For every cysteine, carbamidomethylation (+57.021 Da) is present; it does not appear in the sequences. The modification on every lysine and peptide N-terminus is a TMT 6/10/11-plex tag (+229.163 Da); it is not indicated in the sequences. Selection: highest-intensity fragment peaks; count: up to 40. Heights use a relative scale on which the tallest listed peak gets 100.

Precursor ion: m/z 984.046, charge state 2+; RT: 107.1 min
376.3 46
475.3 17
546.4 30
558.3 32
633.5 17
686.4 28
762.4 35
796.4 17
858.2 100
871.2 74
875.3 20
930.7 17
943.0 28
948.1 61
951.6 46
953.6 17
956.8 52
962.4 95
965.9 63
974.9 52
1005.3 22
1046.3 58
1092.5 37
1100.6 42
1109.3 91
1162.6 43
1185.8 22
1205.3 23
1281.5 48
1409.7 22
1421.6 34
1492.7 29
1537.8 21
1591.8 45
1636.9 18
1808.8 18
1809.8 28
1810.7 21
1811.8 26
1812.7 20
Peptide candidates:
  TVQQGDFSLSEAVK 99%
Modifications: only the fixed ones | Elemental formula: C81[13C]8H145N19[15N]2O28 | Monoisotopic mass: 1966.0777 Da | Share of listed intensity explained: 48% | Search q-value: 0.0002 | Taxon: Homo sapiens | Measured neutral mass: 1966.077 Da
Ions assigned:
y1 376.3
y2 475.3
y3 546.4
b3 558.3
b4 686.4
y5 762.4
b6 858.2
y6 875.3
y7 962.4
prec-H2O++ 974.9
b7 1005.3
b8 1092.5
y10 1281.5
y11 1409.7
b11 1421.6
b12 1492.7
y12 1537.8
b13 1591.8
y13 1636.9

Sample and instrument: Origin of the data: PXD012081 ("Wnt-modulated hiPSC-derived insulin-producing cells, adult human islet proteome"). The specimen is from Homo sapiens. The protease here was trypsin. The fragmentation method was CID, and the measurements were made on Orbitrap Fusion. MS2 resolution: low (0.5 m/z tolerance).